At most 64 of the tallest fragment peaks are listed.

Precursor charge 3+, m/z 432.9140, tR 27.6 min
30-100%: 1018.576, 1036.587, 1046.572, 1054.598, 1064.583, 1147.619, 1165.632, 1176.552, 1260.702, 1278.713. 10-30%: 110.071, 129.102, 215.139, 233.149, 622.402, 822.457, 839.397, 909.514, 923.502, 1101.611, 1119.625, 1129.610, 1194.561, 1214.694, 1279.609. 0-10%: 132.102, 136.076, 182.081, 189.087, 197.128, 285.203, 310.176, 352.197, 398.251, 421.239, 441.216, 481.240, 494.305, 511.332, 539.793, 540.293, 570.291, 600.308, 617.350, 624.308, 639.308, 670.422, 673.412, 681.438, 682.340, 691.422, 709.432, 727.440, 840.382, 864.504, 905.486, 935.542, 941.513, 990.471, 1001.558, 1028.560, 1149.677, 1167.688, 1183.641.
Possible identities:
#1 ELLRKSAEHTL, almost certain
Chemical formula: C56H97N17O18
Monoisotopic mass: 1295.7197 Da
Precursor mass error: +0.3 ppm
Share of listed intensity explained: 44%
Bonds covered: 6 of 10
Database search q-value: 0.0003
Source protein: Golgi-specific brefeldin A-resistance guanine nucleotide exchange factor 1 (GBF1, Q92538)
Protein positions: 175-185
Precursor neutral mass: 1295.720 Da
Residues the ladder does not order: R4-S6, A7-H9
Peak identities: 110.071 -> H immonium, 132.102 -> y1, 215.139 -> a2, 233.149 -> y2, 285.203 -> internal RK, 352.197 -> y3-H2O, 481.240 -> y4-H2O, 494.305 -> b4-H2O, 570.291 -> y5, 622.402 -> b5-H2O, 639.308 -> y6-H2O, 709.432 -> b6-H2O, 727.440 -> b6, 909.514 -> b8-H2O, 923.502 -> y8-H2O, 941.513 -> y8, 1036.587 -> y9-H2O, 1046.572 -> b9-H2O, 1054.598 -> y9, 1064.583 -> b9, 1147.619 -> b10-H2O, 1149.677 -> y10-H2O, 1165.632 -> b10, 1167.688 -> y10

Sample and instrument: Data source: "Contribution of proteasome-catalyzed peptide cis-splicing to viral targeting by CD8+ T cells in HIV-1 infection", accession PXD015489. Taxon: Homo sapiens. Digestion: none; peptides measured without protease treatment. The instrument was Orbitrap Fusion Lumos.